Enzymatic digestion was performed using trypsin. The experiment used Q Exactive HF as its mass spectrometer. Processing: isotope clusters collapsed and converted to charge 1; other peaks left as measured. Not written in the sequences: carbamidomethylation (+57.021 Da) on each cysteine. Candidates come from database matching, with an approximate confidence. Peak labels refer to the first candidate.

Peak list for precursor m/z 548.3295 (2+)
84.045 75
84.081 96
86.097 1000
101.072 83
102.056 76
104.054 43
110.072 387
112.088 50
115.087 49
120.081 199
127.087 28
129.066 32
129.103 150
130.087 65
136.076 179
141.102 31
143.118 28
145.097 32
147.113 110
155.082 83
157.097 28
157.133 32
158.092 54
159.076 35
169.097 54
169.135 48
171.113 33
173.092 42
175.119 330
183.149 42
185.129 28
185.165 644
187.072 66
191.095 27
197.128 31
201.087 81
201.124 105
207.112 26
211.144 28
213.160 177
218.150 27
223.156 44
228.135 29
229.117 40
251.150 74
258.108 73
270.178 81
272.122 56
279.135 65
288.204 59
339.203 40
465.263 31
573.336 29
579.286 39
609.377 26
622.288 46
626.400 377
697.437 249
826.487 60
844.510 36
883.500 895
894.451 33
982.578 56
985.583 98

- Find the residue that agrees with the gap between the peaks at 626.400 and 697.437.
  The gap comes to 71.037. The residue that fits is alanine (A), residue mass 71.037.

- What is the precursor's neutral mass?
  From (m/z − 1.00728) × 2 we get 1094.644 Da.

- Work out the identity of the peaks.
  y1	175.119
y2	288.204
y5	626.400
y6	697.437
y7	826.487
y8	883.500
y9	982.578
b2	213.160
y1-17	158.092
y5-17	609.377
a2	185.165
int. VG-28	129.103
int. AP-28	141.102
int. VG	157.097
int. GE-28	159.076
int. AP	169.097
int. EA-28	173.092
int. PL-28	183.149
int. GE	187.072
int. EA	201.087
int. PL	211.144
int. GEA	258.108
int. PLQ	339.203
imm E-18	84.045
imm L/I	86.097
imm Q	101.072
imm E	102.056
imm R-17	112.088

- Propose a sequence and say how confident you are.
  LVGEAPLQLR
Confidence: 99%

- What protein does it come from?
  DUF5753 domain-containing protein (SRIMR7_20095, A0ABY3Z3W5), residues 155 to 164.

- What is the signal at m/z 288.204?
  The peak at m/z 288.204 belongs to y2, i.e. the last 2 residues (LR), charge 1+.

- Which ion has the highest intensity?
  That's imm L/I at m/z 86.097, in other words the immonium ion of leucine or isoleucine.